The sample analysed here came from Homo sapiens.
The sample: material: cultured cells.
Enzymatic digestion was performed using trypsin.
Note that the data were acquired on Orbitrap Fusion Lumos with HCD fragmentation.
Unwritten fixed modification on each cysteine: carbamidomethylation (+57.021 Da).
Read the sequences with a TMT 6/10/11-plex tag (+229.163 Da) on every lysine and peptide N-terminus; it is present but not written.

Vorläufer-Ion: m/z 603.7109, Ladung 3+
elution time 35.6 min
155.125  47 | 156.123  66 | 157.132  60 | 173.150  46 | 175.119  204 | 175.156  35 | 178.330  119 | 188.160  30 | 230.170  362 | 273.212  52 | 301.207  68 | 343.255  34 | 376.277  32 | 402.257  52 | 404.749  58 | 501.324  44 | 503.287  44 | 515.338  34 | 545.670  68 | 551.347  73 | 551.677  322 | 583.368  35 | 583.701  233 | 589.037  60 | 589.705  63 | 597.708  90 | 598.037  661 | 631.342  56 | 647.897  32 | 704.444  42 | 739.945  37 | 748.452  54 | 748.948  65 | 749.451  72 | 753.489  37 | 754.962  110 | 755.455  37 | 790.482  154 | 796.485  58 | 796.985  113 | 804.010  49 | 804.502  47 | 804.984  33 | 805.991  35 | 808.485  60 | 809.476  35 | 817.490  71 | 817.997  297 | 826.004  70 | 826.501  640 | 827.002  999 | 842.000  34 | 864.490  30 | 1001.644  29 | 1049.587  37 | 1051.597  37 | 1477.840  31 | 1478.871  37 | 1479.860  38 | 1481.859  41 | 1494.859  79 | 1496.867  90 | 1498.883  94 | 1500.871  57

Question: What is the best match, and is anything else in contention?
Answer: ATLKEFKER
Confidence in the match: 99%
Lower-ranked matches: none found

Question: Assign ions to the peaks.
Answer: y1+ (175.119), tag ion (230.170), a1+ (273.212), b1+ (301.207), b2+ (402.257), y4++ (404.749), b5++ (501.324), b3+ (515.338), prec-H2O+++ (597.708), prec-NH3+++ (598.037), y6++ (647.897), y7++ (704.444), b7++ (753.489), y8++ (754.962), y4-H2O+ (790.482), y4+ (808.485), b8++ (817.997), b5+ (1001.644)

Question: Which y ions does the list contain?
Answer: y1, y4, y6, y7 and y8.

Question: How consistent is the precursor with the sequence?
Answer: Since the calculated m/z is 603.7116, the error works out to -1.1 ppm.